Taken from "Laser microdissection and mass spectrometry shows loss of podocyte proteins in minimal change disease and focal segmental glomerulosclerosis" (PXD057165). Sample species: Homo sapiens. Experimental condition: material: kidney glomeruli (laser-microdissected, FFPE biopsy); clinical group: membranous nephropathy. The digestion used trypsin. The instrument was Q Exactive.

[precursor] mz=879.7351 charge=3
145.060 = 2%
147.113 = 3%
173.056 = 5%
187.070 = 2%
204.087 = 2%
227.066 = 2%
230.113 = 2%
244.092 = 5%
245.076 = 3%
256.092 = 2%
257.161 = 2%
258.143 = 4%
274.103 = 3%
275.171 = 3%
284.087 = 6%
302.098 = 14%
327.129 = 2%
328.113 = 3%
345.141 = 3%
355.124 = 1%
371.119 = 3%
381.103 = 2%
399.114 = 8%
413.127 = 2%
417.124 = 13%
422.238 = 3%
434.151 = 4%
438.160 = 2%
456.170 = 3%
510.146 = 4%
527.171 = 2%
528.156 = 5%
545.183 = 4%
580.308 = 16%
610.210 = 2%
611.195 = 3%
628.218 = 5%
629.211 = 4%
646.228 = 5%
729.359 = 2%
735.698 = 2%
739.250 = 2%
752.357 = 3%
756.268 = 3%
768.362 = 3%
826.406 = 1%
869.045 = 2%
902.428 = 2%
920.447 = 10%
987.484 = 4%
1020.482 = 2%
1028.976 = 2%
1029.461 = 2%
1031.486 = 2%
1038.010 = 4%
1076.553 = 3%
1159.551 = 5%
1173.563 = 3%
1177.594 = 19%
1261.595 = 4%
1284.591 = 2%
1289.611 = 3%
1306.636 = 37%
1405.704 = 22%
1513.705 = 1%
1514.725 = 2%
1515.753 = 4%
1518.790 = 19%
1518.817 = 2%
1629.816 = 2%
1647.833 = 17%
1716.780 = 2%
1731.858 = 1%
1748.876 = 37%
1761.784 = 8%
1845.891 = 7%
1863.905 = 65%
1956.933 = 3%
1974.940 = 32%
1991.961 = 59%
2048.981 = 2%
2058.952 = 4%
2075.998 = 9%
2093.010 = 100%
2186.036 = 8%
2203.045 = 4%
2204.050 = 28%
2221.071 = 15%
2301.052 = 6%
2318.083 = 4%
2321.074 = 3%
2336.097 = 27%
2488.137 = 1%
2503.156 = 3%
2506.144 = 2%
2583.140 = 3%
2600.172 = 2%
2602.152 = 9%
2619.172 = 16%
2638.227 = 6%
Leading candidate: DGEDQTQDTELVETRPAGDGTFQK
Certainty: 99%
Competing matches: none in contention
Modifications: none; Monoisotopic mass: 2636.1838 Da; Precursor mass error: -0.1 ppm; Share of listed intensity explained: 81%; Residues the ladder does not order: D1-G2, P16-A17, G18-D19, G20-T21
Peaks accounted for: 145.060 [a2], 147.113 [y1], 173.056 [b2], 187.070 [internal-GE], 227.066 [internal-ED-H2O], 230.113 [internal-QT], 244.092 [internal-DQ], 245.076 [internal-ED], 257.161 [y2-H2O], 258.143 [y2-NH3], 274.103 [a3], 275.171 [y2], 284.087 [b3-H2O], 302.098 [b3], 327.129 [internal-DQT-H2O], 345.141 [internal-DQT], 399.114 [b4-H2O], 417.124 [b4], 422.238 [y3], 527.171 [b5-H2O], 528.156 [b5-NH3], 545.183 [b5], 580.308 [y5], 628.218 [b6-H2O], 646.228 [b6], 752.357 [y7], 902.428 [y9-H2O], 920.447 [y9], 987.484 [y18-H2O++], 1038.010 [y19-H2O++], 1076.553 [y10], 1159.551 [y21-H2O++], 1177.594 [y11], 1289.611 [y12-NH3], 1306.636 [y12], 1405.704 [y13], 1518.790 [y14], 1629.816 [y15-H2O], 1647.833 [y15], 1731.858 [y16-NH3], 1748.876 [y16], 1845.891 [y17-H2O], 1863.905 [y17], 1974.940 [y18-NH3], 1991.961 [y18], 2075.998 [y19-NH3], 2093.010 [y19], 2203.045 [y20-H2O], 2204.050 [y20-NH3], 2221.071 [y20], 2318.083 [y21-H2O], 2336.097 [y21]